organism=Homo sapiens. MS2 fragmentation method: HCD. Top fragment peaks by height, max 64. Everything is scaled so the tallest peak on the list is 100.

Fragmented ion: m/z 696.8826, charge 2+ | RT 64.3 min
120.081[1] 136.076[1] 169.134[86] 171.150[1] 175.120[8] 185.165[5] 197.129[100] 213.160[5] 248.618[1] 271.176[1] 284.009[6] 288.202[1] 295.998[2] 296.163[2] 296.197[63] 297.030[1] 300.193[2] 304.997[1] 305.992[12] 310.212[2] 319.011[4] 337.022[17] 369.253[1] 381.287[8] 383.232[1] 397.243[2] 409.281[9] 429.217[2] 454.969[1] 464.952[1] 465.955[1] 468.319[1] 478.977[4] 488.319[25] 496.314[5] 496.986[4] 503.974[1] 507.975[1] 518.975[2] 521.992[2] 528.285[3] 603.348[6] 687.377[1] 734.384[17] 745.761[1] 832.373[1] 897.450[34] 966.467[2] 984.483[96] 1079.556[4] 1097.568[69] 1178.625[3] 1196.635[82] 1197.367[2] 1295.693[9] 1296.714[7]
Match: PVVLSYMDSLLR
Estimated confidence: 0.99
Other candidates: none found
Formula: C63H105N15O18S
Protein's organism: Homo sapiens
Observed mass: 1391.751 Da
Order taken from the database: S9-L10
Peak identities: 175.120 -> y1 | 288.202 -> y2 | 488.319 -> y4 | 603.348 -> y5 | 734.384 -> y6 | 897.450 -> y7 | 984.483 -> y8 | 1097.568 -> y9 | 1196.635 -> y10 | 1295.693 -> y11 | 197.129 -> b2 | 296.197 -> b3 | 409.281 -> b4 | 496.314 -> b5 | 271.176 -> y2-NH3 | 966.467 -> y8-H2O | 1079.556 -> y9-H2O | 1178.625 -> y10-H2O | 169.134 -> a2 | 381.287 -> a4 | 468.319 -> a5 | 185.165 -> internal-VL-CO | 213.160 -> internal-VL | 300.193 -> internal-VLS | 136.076 -> imm(Y)